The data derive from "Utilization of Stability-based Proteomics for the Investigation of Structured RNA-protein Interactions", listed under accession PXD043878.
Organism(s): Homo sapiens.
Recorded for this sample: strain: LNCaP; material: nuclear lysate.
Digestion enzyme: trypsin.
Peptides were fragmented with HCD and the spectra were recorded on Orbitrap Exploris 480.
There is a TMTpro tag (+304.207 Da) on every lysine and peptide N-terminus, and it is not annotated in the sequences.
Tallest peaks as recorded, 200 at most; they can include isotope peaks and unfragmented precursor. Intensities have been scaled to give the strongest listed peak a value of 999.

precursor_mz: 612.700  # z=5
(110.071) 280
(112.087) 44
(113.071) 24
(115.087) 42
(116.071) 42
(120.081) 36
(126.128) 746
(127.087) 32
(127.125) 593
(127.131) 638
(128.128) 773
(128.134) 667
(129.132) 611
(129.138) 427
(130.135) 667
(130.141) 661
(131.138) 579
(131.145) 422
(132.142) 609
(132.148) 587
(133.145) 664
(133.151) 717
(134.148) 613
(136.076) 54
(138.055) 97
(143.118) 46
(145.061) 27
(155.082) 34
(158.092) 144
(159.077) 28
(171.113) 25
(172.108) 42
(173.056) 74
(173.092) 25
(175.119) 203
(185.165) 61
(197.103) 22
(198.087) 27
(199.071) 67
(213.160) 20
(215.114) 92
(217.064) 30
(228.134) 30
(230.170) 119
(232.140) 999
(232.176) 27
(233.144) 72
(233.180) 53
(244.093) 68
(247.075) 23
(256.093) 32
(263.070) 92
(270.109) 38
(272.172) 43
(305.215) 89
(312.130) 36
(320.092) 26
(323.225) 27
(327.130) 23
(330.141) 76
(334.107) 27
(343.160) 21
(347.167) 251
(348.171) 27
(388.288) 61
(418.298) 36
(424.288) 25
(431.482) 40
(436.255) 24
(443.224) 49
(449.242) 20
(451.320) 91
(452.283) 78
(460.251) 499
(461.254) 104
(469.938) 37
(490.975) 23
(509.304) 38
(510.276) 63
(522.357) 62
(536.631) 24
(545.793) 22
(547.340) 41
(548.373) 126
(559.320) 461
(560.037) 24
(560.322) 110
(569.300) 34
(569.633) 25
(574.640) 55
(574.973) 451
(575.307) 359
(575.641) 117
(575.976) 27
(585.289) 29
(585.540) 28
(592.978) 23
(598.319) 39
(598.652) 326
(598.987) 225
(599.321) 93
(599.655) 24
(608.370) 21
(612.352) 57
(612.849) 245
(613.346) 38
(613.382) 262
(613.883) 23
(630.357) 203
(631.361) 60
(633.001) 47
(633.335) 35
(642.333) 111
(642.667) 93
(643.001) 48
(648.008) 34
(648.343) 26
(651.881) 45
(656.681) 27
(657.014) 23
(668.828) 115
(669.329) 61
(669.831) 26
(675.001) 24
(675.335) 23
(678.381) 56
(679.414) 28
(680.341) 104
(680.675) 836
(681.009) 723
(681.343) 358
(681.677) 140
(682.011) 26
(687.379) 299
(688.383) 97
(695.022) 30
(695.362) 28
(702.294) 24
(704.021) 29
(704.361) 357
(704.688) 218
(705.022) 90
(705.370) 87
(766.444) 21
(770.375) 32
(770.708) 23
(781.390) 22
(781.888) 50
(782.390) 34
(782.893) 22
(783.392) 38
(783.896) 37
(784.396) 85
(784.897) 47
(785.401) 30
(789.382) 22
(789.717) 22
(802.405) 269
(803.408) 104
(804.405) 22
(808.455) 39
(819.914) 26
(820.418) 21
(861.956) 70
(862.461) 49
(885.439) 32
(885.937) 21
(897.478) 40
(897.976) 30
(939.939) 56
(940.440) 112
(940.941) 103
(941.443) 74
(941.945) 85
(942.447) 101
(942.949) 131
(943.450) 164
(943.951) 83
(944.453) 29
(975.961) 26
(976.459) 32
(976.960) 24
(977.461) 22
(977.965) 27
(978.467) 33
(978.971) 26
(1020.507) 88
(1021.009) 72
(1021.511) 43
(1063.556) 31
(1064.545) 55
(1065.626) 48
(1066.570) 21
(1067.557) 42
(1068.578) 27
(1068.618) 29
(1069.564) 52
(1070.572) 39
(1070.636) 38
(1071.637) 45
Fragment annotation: {"175.119": "y1 +R", "232.140": "y2 +G", "347.167": "y3 +D", "460.251": "y4 +L", "559.320": "y5 +V", "630.357": "y6 +A", "687.379": "y7 +G", "802.405": "y8 +D", "452.283": "b1 +F", "469.938": "b6+++", "536.631": "b8+++ +AE", "861.956": "b9++ +D", "574.973": "b9+++", "897.478": "b10++ +A", "598.652": "b10+++", "642.333": "b11+++ +M", "1020.507": "b12++ +D", "680.675": "b12+++", "158.092": "y1-NH3", "215.114": "y2-NH3", "330.141": "y3-NH3", "443.224": "y4-NH3", "784.396": "y8-H2O", "885.439": "y9-CH4SO", "424.288": "a1", "143.118": "internal AV-CO", "145.061": "internal DG-CO", "171.113": "internal AV", "173.056": "internal DG", "185.165": "internal VL-CO", "213.160": "internal VL", "228.134": "internal GAV", "244.093": "internal DGA", "247.075": "internal MD", "263.070": "internal M[Oxidation]D", "320.092": "internal M[Oxidation]DG", "334.107": "internal DAM[Oxidation]", "343.160": "internal DGAV", "110.071": "immonium H", "112.087": "immonium R-NH3", "120.081": "immonium F", "305.215": "cleaved tag", "126.128": "reporter ion", "127.125": "reporter ion", "127.131": "reporter ion", "128.128": "reporter ion", "128.134": "reporter ion", "129.132": "reporter ion", "129.138": "reporter ion", "130.135": "reporter ion", "130.141": "reporter ion", "131.138": "reporter ion", "131.145": "reporter ion", "132.142": "reporter ion", "132.148": "reporter ion", "133.145": "reporter ion", "133.151": "reporter ion", "134.148": "reporter ion", "233.144": "y2 isotope", "348.171": "y3 isotope", "461.254": "y4 isotope", "560.322": "y5 isotope", "575.307": "b9+++ isotope", "575.641": "b9+++ 2nd isotope", "575.976": "b9+++ 3rd isotope", "598.987": "b10+++ isotope", "599.321": "b10+++ 2nd isotope", "599.655": "b10+++ 3rd isotope", "631.361": "y6 isotope", "642.667": "b11+++ isotope", "643.001": "b11+++ 2nd isotope", "681.009": "b12+++ isotope", "681.343": "b12+++ 2nd isotope", "681.677": "b12+++ 3rd isotope", "688.383": "y7 isotope", "785.401": "y8-H2O isotope", "803.408": "y8 isotope", "804.405": "y8 2nd isotope", "862.461": "b9++ isotope", "897.976": "b10++ isotope", "1021.009": "b12++ isotope", "1021.511": "b12++ 2nd isotope"}
First choice: FHDKRDAEDAMDAM[Oxidation]DGAVLDGR
Probability correct: 85%
Also possible: FHDKRDAEDAM[Oxidation]DAMDGAVLDGR, 15%
Mods: oxidation on M14 | Elemental formula: C115[13C]14H205N33[15N]4O44S2 | Protein match: Serine/arginine-rich splicing factor 2 (SRSF2, Q01130) | Taxon: Homo sapiens | Observed mass: 3058.464 Da